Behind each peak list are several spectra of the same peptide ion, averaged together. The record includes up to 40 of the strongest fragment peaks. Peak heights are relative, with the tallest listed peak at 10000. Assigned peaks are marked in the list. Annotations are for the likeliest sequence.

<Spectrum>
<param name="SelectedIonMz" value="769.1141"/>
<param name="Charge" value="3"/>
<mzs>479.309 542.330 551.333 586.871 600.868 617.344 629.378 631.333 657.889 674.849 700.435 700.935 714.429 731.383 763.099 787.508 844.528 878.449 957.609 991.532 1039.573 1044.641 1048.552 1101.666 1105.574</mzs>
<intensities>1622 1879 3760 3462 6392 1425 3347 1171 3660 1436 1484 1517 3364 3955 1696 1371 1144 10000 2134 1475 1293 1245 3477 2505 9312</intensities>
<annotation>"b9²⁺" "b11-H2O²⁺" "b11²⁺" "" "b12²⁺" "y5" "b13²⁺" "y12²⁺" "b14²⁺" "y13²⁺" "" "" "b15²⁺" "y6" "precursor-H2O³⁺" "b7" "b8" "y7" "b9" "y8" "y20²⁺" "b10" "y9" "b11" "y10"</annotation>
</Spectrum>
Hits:
1. VKPHVLLGLSGVGGIFNEEVLK (prob. 99%)
Modified residues: none | Elemental formula: C107H177N27O29 | Intensity explained: 91% | Bonds covered: 12 of 21 | Order taken from the database: V1-K2, P3-L7, E18-K22

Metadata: Taxonomy: Zea mays. Precursors were fragmented using CID.